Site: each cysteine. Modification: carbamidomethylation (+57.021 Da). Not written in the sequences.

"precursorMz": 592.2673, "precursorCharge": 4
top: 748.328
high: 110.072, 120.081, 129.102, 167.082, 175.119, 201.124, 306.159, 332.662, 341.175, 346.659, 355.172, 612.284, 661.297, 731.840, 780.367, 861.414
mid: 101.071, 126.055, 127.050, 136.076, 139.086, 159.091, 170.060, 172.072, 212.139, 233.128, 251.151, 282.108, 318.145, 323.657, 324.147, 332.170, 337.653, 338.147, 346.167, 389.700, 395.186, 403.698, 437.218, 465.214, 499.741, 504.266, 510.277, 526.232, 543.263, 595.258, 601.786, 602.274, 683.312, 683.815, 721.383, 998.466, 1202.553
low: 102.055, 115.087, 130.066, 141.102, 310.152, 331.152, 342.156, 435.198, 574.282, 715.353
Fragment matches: 175.119 is y1 +R | 306.159 is y2 +M | 435.198 is y3 +E | 661.297 is y5 +PE | 331.152 is y5^2 | 748.328 is y6 +S | 861.414 is y7 +L | 998.466 is y8 +H | 499.741 is y8^2 | 1202.553 is y10 +GF | 601.786 is y10^2 | 683.312 is y11^2 +Y | 731.840 is y12^2 +P | 780.367 is y13^2 +P | 172.072 is b2 +GN | 543.263 is b5 +TRN | 526.232 is b5-NH3 | 612.284 is b6-H3PO4 | 355.172 is b7-H3PO4^2 | 403.698 is b8-H3PO4^2 | 201.124 is LS internal | 251.151 is HL internal | 318.145 is PYG internal | 342.156 is GFH internal | 465.214 is PYGF internal | 602.274 is PYGFH internal | 715.353 is PYGFHL internal | 102.055 is immonium E | 110.072 is immonium H | 120.081 is immonium F | 136.076 is immonium Y | 683.815 is y11^2 M+1
Hits:
  GNTRNS[+79.9663]PPPYGFHLSPEEMR 0.98
Modified residues: phosphorylation on S6
Formula: C99H149N30O34PS
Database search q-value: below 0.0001
Protein: Rhomboid-related protein 4 (RHBDD1, Q8TEB9)
Taxon: Homo sapiens
Measured neutral mass: 2365.040 Da

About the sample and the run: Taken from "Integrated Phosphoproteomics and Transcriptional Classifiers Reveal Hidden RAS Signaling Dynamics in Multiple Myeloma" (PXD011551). The sample material stems from Homo sapiens. Sample details: health: multiple myeloma; strain: AMO-1; extract: phosphopeptide enrichment (Fe3+-IMAC). Proteins were proteolysed with trypsin. Precursors were fragmented using HCD; instrument: Q Exactive Plus.